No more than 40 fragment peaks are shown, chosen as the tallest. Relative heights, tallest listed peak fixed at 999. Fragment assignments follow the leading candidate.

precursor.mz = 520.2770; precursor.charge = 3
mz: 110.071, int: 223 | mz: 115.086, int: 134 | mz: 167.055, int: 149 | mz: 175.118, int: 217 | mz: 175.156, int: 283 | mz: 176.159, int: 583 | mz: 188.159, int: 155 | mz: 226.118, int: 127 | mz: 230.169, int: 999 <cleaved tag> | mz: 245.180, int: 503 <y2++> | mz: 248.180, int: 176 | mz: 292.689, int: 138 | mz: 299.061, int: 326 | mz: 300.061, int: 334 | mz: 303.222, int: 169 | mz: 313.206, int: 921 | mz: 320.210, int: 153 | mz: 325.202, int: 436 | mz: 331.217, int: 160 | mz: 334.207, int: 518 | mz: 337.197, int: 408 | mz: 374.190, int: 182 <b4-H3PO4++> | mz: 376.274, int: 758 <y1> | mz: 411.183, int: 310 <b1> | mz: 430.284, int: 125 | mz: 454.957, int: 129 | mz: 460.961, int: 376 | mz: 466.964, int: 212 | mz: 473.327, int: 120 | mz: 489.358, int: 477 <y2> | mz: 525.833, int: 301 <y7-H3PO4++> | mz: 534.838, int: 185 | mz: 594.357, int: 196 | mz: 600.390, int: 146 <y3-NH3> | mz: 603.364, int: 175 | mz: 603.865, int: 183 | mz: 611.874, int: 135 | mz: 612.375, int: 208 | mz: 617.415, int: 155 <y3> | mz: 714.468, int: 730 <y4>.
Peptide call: (+229.16)-T(+79.97)PRT(+79.97)PQLK(+229.16), probability 99%
Precursor mass error: +0.3 ppm | Taxon: Homo sapiens | Neutral mass: 1557.809 Da | Order taken from the database: P2-T4

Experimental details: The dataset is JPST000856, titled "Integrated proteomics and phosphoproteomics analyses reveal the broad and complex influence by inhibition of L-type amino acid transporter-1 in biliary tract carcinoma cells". Organism of origin: Homo sapiens. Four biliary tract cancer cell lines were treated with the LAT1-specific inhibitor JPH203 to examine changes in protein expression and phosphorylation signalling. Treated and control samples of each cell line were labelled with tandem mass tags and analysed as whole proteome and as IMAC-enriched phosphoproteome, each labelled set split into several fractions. Sample conditions: strain: KKU-213; material: biliary tract cancer cells; extract: IMAC phosphopeptide enrichment. Proteolytic enzyme: trypsin. These spectra were measured on Q Exactive.